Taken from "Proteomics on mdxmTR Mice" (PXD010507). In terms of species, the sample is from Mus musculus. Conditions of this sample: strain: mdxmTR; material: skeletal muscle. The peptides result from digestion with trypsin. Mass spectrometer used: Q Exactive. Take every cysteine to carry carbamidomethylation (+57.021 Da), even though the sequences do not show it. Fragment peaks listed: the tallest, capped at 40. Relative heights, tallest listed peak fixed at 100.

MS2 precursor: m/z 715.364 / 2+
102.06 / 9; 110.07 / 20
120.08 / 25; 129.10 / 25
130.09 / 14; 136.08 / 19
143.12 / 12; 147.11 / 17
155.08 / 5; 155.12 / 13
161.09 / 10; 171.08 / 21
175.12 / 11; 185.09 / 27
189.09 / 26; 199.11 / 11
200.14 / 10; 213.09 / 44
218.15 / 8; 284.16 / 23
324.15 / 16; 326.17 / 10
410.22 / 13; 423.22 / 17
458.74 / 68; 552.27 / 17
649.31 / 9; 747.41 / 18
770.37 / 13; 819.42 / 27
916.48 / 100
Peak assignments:
y8	916.48
y8++	458.74
int. PD	213.09
int. PD-CO	185.09
y7	819.42
b2	189.09
y1-H2O	129.10
F immonium	120.08
b3-H2O	284.16
b2-H2O	171.08
y1	147.11
int. PPEVE	552.27
int. LPDP	423.22
int. PPE	324.15
y1-NH3	130.09
y7++	410.22
int. LPD	326.17
a2	161.09
y2-H2O	200.14
E immonium	102.06
y2	218.15
Proposed sequence: TSLPDPPEVEFAK
How sure: 90%
Could also be: none in contention
Mods: none
Calculated monoisotopic mass: 1428.7137 Da
Explained intensity: 80%
Backbone bonds with an ion: 5 of 12
Neutral mass: 1428.713 Da
Cleavage: one end was not made by the enzyme
Residues the ladder does not order: T1-S2, L3-D5, P7-F11